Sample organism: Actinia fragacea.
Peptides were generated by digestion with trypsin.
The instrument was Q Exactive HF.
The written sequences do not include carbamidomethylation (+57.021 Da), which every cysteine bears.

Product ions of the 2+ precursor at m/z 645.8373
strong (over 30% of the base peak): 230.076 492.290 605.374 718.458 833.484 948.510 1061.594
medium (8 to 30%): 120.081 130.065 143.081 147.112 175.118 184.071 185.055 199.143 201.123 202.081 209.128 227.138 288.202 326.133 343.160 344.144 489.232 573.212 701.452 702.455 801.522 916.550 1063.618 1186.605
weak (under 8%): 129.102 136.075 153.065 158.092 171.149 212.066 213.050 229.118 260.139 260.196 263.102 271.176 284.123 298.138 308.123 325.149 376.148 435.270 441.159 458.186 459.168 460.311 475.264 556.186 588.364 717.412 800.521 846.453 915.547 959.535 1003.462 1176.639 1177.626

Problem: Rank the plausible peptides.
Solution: NDLDDILGFLR
Assignment confidence: high, 99%
Next best: n/a

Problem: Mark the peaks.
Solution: imm(F) 120.081; y_1-NH3+ 158.092; y_1+ 175.118; internal-DL-CO 201.123; a_2+ 202.081; b_2-H2O+ 212.066; b_2-NH3+ 213.050; internal-DL 229.118; b_2+ 230.076; y_2-NH3+ 271.176; y_2+ 288.202; b_3-H2O+ 325.149; b_3-NH3+ 326.133; b_3+ 343.160; internal-DLD 344.144; y_3+ 435.270; b_4-NH3+ 441.159; b_4+ 458.186; internal-DLDD 459.168; y_4-NH3+ 475.264; y_4+ 492.290; b_5-NH3+ 556.186; b_5+ 573.212; y_5+ 605.374; y_6+ 718.458; y_7+ 833.484; y_8+ 948.510; b_9+ 1003.462; y_9+ 1061.594

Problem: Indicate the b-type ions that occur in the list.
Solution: b2, b3, b4, b5 and b9.

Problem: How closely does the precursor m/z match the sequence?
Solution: The error is -1.2 ppm relative to the theoretical m/z of 645.8381.

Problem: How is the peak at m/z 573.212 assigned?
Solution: The peak at m/z 573.212 is b_5+: the first 5 residues (NDLDD), charge 1+.

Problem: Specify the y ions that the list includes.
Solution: y1, y2, y3, y4, y5, y6, y7, y8 and y9.